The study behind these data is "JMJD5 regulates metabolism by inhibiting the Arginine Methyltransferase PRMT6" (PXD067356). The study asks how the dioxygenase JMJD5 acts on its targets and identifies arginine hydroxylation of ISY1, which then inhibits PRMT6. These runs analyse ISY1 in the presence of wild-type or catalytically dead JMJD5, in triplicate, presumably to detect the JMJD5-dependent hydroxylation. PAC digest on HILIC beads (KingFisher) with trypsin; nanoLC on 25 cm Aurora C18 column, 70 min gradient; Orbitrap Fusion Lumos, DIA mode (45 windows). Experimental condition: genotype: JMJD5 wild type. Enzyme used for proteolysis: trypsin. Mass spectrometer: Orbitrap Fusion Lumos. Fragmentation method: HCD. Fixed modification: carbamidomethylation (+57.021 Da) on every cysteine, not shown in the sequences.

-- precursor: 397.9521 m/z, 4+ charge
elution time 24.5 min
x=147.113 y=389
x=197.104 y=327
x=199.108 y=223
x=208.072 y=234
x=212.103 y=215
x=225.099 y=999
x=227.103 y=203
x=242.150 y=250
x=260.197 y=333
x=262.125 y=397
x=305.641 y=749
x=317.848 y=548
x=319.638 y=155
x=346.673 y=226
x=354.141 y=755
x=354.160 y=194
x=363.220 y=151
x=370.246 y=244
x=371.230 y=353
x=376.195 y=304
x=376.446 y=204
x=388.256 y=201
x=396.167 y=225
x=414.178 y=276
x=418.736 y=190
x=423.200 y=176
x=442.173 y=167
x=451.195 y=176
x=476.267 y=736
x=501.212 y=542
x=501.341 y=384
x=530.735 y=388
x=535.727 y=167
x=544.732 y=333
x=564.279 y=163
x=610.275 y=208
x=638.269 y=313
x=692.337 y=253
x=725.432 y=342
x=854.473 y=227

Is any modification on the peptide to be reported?
No modifications to list.

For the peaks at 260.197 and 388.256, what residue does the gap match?
The observed gap, 128.059, agrees with the residue mass of glutamine (Q), 128.059.

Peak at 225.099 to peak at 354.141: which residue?
A gap of 129.042 fits glutamate (E), residue mass 129.043.

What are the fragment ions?
y1 = 147.113, y2 = 260.197, y3 = 388.256, y4 = 501.341, y6 = 725.432, y6 2+ = 363.220, y7 = 854.473, y8 2+ = 476.267, y8 3+ = 317.848, y12 4+ = 376.195, b2 = 225.099, b3 = 354.141, b4 = 501.212, b5 = 638.269, b5 2+ = 319.638, b9 2+ = 544.732, y3-H2O = 370.246, y3-NH3 = 371.230, y7-H2O 2+ = 418.736, b9-H2O 2+ = 535.727, a2 = 197.104, a5 = 610.275, int PE-CO = 199.108, int PE = 227.103, int LQ = 242.150, int HEF-H2O = 396.167, int HEF = 414.178, int HPES = 451.195, int PESHL = 564.279, int PESHLQ = 692.337, y12 4+ 13C = 376.446

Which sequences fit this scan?
SHEFHPESHLQIK [near certain]